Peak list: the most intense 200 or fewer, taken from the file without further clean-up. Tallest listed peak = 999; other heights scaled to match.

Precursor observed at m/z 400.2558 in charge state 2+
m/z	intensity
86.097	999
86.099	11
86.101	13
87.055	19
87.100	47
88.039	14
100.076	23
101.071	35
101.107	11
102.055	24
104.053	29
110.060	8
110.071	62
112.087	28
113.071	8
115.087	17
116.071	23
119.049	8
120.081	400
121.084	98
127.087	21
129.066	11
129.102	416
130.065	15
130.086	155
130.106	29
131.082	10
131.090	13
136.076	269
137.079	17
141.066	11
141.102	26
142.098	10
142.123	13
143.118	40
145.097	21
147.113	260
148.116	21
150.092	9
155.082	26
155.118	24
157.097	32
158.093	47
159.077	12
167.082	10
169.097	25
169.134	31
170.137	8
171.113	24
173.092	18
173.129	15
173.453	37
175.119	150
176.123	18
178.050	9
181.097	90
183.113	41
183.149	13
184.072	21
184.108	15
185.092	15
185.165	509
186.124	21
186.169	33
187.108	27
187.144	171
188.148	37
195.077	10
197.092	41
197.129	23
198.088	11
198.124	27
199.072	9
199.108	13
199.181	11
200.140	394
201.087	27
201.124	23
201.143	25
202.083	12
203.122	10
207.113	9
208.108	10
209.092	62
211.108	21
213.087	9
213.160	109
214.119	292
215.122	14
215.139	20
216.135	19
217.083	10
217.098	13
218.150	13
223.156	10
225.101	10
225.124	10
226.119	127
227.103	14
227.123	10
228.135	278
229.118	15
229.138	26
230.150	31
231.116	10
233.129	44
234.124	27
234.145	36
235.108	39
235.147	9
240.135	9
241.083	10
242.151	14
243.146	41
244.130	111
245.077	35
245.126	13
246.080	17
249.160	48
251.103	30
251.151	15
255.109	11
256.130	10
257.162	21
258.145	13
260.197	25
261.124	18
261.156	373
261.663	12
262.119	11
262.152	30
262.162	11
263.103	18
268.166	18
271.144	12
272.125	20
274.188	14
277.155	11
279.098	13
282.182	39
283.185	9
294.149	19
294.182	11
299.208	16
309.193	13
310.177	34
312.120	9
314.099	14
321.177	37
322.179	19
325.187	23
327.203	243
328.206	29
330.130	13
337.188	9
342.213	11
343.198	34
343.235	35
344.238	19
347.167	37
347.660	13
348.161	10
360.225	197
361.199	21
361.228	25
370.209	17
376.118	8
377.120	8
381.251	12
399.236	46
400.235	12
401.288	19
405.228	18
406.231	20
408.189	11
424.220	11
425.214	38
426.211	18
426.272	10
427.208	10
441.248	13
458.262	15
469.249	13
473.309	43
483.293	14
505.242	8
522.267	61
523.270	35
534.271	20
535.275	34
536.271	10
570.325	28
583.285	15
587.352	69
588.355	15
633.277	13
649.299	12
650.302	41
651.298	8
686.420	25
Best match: IVNIVNK - uncertain, 50%; or IVNLVNK - uncertain, 50%
Observed mass: 798.497 Da
Ions assigned, assuming the first: y1 +K = 147.11, y2 +N = 261.16, y3 +V = 360.23, y4 +I = 473.31, y5 +N = 587.35, y5^2 = 294.18, y6 +V = 686.42, b2 +IV = 213.16, b3 +N = 327.20, y1-H2O = 129.10, y1-NH3 = 130.09, y2-H2O = 243.15, y2-NH3 = 244.13, y3-H2O = 342.21, y3-NH3 = 343.20, y5-NH3 = 570.33, b3-H2O = 309.19, b3-NH3 = 310.18, a2 = 185.17, a3 = 299.21, internal VN-CO = 186.12, internal NI-CO = 200.14, internal VN = 214.12, internal NI = 228.14, internal VNIV = 426.27, internal NIVN = 441.25, L/I immonium = 86.10, N immonium = 87.06, K immonium = 101.11, y1-H2O 13C = 130.11, y1-NH3 13C = 131.09, y1 13C = 148.12, a2 13C = 186.17, internal NI-CO 13C = 201.14, internal VN 13C = 215.12, internal NI 13C = 229.14, b3 13C = 328.21, y3 13C = 361.23, y5 13C = 588.36

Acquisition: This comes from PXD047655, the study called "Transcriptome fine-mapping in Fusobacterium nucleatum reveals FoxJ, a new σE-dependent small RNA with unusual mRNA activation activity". The biological material was derived from Fusobacterium nucleatum subsp. nucleatum ATCC 23726. The sample: strain: ATCC 23726; material: cells; genome: NZ_CP028109.1. The protein sample was treated with trypsin for digestion. Acquisition: HCD on Orbitrap Fusion.